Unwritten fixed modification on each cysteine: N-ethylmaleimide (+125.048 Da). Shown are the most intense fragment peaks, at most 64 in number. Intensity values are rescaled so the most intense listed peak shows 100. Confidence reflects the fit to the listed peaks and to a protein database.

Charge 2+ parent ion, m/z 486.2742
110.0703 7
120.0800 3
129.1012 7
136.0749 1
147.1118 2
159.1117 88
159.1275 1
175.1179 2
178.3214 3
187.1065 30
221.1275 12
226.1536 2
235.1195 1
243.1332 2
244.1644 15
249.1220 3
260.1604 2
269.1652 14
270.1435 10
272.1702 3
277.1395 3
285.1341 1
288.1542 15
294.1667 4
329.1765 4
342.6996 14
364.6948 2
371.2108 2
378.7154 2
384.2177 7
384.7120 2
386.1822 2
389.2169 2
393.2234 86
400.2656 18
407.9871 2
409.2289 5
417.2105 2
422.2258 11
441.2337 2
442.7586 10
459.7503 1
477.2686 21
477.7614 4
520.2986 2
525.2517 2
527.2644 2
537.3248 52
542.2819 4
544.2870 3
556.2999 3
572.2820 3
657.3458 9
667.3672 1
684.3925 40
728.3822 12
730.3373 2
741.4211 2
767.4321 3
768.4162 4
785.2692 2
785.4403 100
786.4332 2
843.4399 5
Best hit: SVTFHRPK
Posterior probability: 99%
Modifications: none; Theoretical neutral mass: 970.5348 Da; Mass error: -1.0 ppm; Matched intensity: 89%; Order not shown by the fragments: none
Annotated peaks: 785.4403 y6, 159.1117 a2, 393.2234 y6++, 537.3248 y4, 684.3925 y5, 187.1065 b2, 477.2686 precursor-H2O++, 400.2656 y3, 288.1542 b3, 244.1644 y2, 269.1652 y4++, 342.6996 y5++, 221.1275 internal-TF-CO, 728.3822 b6, 442.7586 y7++, 270.1435 b3-H2O, 129.1012 y1-H2O, 110.0703 immonium H, 384.2177 y6-H2O++, 477.7614 precursor-NH3++, 294.1667 internal-HR, 768.4162 y6-NH3, 542.2819 internal-TFHR, 572.2820 b5, 544.2870 a5, 120.0800 immonium F, 767.4321 y6-H2O, 249.1220 internal-TF, 417.2105 b4-H2O, 384.7120 y6-NH3++, 147.1118 y1, 441.2337 internal-FHR, 260.1604 a3, 386.1822 internal-TFH, 226.1536 y2-H2O, 520.2986 y4-NH3, 364.6948 b6++, 667.3672 y5-NH3, 285.1341 internal-FH

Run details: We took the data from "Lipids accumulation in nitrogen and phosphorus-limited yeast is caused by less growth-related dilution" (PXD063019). The study's record names Yarrowia lipolytica and Rhodotorula toruloides. Sample details: strain: IFO0880; material: cells; method: label-free data-dependent acquisition, Orbitrap Fusion Lumos. Enzymatic digestion was performed using trypsin. Fragmentation type: HCD.